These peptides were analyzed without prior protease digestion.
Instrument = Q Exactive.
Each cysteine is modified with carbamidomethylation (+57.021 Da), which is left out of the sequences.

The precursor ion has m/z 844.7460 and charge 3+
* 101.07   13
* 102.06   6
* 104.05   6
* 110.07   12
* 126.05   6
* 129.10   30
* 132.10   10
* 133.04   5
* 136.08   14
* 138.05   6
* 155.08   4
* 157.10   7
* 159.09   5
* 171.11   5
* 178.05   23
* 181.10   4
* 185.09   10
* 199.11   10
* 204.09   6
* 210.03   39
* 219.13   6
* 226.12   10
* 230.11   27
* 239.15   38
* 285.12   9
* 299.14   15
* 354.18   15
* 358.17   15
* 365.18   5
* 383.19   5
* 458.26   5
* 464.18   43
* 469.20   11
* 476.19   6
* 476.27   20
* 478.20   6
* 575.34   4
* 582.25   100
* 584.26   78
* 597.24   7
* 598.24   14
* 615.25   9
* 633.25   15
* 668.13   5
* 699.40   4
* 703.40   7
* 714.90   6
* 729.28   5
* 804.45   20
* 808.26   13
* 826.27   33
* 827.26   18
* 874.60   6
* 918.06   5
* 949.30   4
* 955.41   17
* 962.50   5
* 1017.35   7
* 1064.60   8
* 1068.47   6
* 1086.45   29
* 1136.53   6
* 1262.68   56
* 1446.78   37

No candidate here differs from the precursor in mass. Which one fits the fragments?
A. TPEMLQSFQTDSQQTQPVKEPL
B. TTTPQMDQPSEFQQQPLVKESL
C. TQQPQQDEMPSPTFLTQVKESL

Choice C (TQQPQQDEMPSPTFLTQVKESL). Per candidate, the matched b and y ions number 2 for A, 4 for B and 12 for C.

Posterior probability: 99%
Peaks accounted for: 101.07 -> imm(Q); 102.06 -> imm(E); 104.05 -> imm(M); 132.10 -> y1; 219.13 -> y2; 230.11 -> b2; 354.18 -> int(QQP); 358.17 -> b3; 383.19 -> int(PSPT); 458.26 -> y4-H2O; 469.20 -> int(PQQD); 476.27 -> y4; 575.34 -> y5; 598.24 -> int(PQQDE); 703.40 -> y6; 804.45 -> y7; 955.41 -> b8; 1064.60 -> y9; 1086.45 -> b9; 1446.78 -> y13